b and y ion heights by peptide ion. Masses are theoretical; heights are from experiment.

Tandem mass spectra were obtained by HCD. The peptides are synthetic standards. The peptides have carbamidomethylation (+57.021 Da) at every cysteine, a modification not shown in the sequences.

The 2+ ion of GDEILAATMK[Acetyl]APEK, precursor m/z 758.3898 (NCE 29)
(147.1128 60) <y1>,(173.0557 260) <b2>,(276.1554 30) <y2>,(302.0983 749) <b3>
(373.2082 609) <y3>,(415.1823 450) <b4>,(444.2453 370) <y4>,(528.2664 130) <b5>
(599.3035 120) <b6>,(614.3508 250) <y5>,(670.3406 60) <b7>,(745.3913 280) <y6>
(771.3883 20) <b8>,(846.4390 549) <y7>,(917.4761 759) <y8>,(988.5132 999) <y9>
(1101.5973 599) <y10>,(1143.5714 10) <b11>,(1214.6813 40) <y11>

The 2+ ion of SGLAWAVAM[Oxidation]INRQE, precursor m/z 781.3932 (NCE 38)
(145.0608 51) <b2>,(148.0604 41) <y1>,(258.1448 999) <b3>,(276.1190 51) <y2>
(329.1819 330) <b4>,(432.2201 165) <y3>,(515.2612 144) <b5>,(546.2631 258) <y4>
(586.2984 206) <b6>,(659.3471 237) <y5>,(685.3668 51) <b7>,(756.4039 21) <b8>
(806.3825 113) <y6>,(877.4196 340) <y7>,(976.4880 247) <y8>,(1047.5251 288) <y9>
(1233.6045 93) <y10>,(1304.6416 21) <y11>

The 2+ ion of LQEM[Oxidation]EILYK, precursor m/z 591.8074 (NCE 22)
(147.1128 111) <y1>,(242.1499 611) <b2>,(310.1761 166) <y2>,(371.1925 55) <b3>
(423.2602 139) <y3>,(535.2654 305) <y8^2>,(536.3442 55) <y4>,(665.3868 55) <y5>
(760.3546 55) <b6>,(812.4222 111) <y6>,(873.4387 83) <b7>,(941.4648 999) <y7>
(1036.5020 55) <b8>,(1069.5234 55) <y8>

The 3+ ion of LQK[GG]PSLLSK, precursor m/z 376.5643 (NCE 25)
(147.1128 210) <y1>,(174.1181 50) <y3^2>,(230.6601 30) <y4^2>,(234.1448 539) <y2>
(242.1499 490) <b2>,(242.6475 300) <b3^2>,(291.1739 20) <b4^2>,(322.7025 410) <y6^2>
(334.6899 30) <b5^2>,(347.2289 689) <y3>,(391.2320 20) <b6^2>,(443.7715 629) <y7^2>
(460.3130 320) <y4>,(484.2878 370) <b3>,(547.3450 480) <y5>,(644.3978 999) <y6>
(668.3726 90) <b5>,(781.4567 70) <b6>

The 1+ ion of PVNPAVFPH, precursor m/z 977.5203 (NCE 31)
(156.0768 629) <y1>,(197.1284 140) <b2>,(253.1295 809) <y2>,(311.1714 999) <b3>
(400.1979 440) <y3>,(408.2242 190) <b4>,(479.2613 799) <b5>,(499.2664 110) <y4>
(578.3297 609) <b6>,(667.3562 360) <y6>,(725.3981 500) <b7>,(781.3992 110) <y7>

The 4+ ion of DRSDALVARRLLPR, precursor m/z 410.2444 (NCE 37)
(175.1190 190) <y1>,(237.6008 20) <b4^2>,(272.1353 80) <b2>,(272.1717 210) <y2>
(327.5540 50) <y8^3>,(327.7241 30) <y5^2>,(359.1674 170) <b3>,(380.8793 80) <b10^3>
(385.2558 90) <y3>,(388.9278 490) <y10^3>,(418.5739 20) <b11^3>,(427.2701 60) <y11^3>
(441.2932 100) <y7^2>,(456.2808 290) <y12^3>,(474.1943 999) <b4>,(490.8274 90) <y8^2>
(498.3398 140) <y4>,(508.3145 20) <y13^3>,(545.2314 629) <b5>,(547.3694 30) <y9^2>
(582.8880 30) <y10^2>,(658.3155 170) <b6>

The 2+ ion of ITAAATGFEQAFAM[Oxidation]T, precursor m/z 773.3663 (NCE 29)
(120.0655 80) <y1>,(215.1390 380) <b2>,(267.1009 999) <y2>,(286.1761 220) <b3>
(338.1380 539) <y3>,(357.2133 330) <b4>,(428.2504 250) <b5>,(485.2065 180) <y4>
(529.2980 90) <b6>,(556.2436 140) <y5>,(586.3195 100) <b7>,(684.3021 70) <y6>
(733.3879 140) <b8>,(813.3447 70) <y7>,(862.4305 100) <b9>,(990.4891 160) <b10>
(1017.4346 50) <y9>,(1061.5262 480) <b11>,(1118.4823 60) <y10>,(1208.5946 70) <b12>

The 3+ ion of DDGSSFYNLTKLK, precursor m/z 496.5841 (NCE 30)
(147.1128 559) <y1>,(231.0612 749) <b2>,(260.1969 350) <y2>,(288.0826 120) <b3>
(301.7154 50) <y5^2>,(388.2918 180) <y3>,(440.2686 230) <y7^2>,(489.3395 559) <y4>
(513.8027 430) <y8^2>,(557.3188 709) <y9^2>,(600.8348 290) <y10^2>,(602.4236 539) <y5>
(609.2151 60) <b6>,(629.3455 999) <y11^2>,(686.8590 370) <y12^2>,(716.4665 869) <y6>
(879.5298 849) <y7>,(1026.5983 230) <y8>,(1113.6302 40) <y9>

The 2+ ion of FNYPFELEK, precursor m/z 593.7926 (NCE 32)
(147.1128 90) <y1>,(262.1186 899) <b2>,(276.1554 70) <y2>,(381.7053 140) <y6^2>
(389.2395 150) <y3>,(425.1819 60) <b3>,(463.2369 50) <y7^2>,(518.2820 110) <y4>
(665.3505 220) <y5>,(762.4033 999) <y6>,(925.4666 420) <y7>,(1039.5095 110) <y8>

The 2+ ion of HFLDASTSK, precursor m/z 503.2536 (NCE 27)
(147.1128 130) <y1>,(234.1448 190) <y2>,(285.1346 819) <b2>,(335.1925 70) <y3>
(398.2187 60) <b3>,(422.2245 60) <y4>,(434.7242 20) <y8^2>,(493.2617 300) <y5>
(513.2456 200) <b4>,(584.2827 70) <b5>,(608.2886 190) <y6>,(671.3148 60) <b6>
(721.3727 999) <y7>,(772.3624 60) <b7>,(859.3945 60) <b8>,(868.4411 849) <y8>

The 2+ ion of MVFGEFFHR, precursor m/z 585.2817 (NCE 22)
(175.1190 80) <y1>,(231.1162 529) <b2>,(312.1779 70) <y2>,(378.1846 80) <b3>
(396.6930 20) <y6^2>,(459.2463 70) <y3>,(470.2272 949) <y7^2>,(519.7614 150) <y8^2>
(564.2487 20) <b5>,(606.3147 130) <y4>,(711.3171 20) <b6>,(735.3573 60) <y5>
(792.3787 360) <y6>,(939.4471 999) <y7>,(995.4444 60) <b8>,(1038.5156 70) <y8>

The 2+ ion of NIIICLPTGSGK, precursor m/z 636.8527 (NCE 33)
(147.1128 20) <y1>,(204.1343 30) <y2>,(228.1343 959) <b2>,(291.1663 30) <y3>
(341.2183 470) <b3>,(348.1878 100) <y4>,(449.2354 30) <y5>,(454.3024 30) <b4>
(466.7471 30) <y9^2>,(546.2882 999) <y6>,(614.3331 20) <b5>,(659.3723 250) <y7>
(819.4029 599) <y8>,(932.4870 619) <y9>,(1045.5710 589) <y10>